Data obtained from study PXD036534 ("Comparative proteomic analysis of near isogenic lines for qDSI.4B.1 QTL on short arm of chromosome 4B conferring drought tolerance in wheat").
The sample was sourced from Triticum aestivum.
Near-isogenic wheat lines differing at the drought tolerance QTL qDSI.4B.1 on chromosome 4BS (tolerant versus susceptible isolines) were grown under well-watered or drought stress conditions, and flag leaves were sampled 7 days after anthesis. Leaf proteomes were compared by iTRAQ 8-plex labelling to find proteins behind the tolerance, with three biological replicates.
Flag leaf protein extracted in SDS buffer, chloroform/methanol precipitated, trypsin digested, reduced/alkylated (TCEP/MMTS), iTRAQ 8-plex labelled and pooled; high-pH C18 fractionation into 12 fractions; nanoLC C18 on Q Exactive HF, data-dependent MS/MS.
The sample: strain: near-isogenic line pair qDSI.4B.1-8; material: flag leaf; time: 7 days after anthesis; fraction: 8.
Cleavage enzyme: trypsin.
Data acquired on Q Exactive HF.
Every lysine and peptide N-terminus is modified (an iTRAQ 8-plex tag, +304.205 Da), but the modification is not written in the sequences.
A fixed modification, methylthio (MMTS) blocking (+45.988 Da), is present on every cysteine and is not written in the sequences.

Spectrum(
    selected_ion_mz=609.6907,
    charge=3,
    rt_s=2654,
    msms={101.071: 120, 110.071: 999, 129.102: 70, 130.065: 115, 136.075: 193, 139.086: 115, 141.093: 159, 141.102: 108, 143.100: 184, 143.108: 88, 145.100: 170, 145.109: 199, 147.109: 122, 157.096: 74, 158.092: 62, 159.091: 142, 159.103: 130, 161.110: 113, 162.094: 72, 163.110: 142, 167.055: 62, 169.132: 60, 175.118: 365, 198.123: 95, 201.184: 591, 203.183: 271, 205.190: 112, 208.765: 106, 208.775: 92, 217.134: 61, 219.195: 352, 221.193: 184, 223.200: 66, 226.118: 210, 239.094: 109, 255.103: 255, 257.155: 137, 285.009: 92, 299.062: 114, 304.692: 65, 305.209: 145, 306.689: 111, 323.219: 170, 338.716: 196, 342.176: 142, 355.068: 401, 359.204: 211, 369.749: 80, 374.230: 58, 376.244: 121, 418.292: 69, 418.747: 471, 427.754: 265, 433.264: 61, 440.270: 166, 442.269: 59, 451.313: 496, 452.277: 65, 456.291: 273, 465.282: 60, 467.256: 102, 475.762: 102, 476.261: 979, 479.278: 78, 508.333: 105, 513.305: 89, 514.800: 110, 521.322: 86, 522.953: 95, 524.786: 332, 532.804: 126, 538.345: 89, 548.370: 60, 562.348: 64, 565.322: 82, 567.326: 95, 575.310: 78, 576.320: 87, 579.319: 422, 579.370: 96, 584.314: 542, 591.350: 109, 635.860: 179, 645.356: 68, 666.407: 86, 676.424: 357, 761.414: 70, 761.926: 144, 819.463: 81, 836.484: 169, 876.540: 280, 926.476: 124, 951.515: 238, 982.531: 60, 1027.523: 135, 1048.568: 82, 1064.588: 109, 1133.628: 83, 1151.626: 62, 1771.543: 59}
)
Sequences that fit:
* FRLDN[+0.9840]LSPQK - 0.99
Modifications: deamidation on N5
Formula: C68[13C]14H135N21[15N]2O23
Theoretical neutral mass: 1826.0512 Da
Mass error: -0.5 ppm
Backbone bonds with an ion: 8 of 9
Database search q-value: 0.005
Precursor neutral mass: 1826.050 Da
Order not shown by the fragments: L3-D4
Marked peaks: 101.071 is Q immonium; 304.692 is b2++; 305.209 is tag ion; 338.716 is y3++; 418.747 is b4++; 451.313 is y1; 452.277 is b1; 467.256 is b5-H2O++; 476.261 is b5++; 532.804 is b6++; 562.348 is y2-NH3; 576.320 is b7++; 579.370 is y2; 591.350 is b2-NH3; 676.424 is y3; 819.463 is b4-NH3; 836.484 is b4; 876.540 is y5; 951.515 is b5; 1064.588 is b6; 1133.628 is b7-H2O; 1151.626 is b7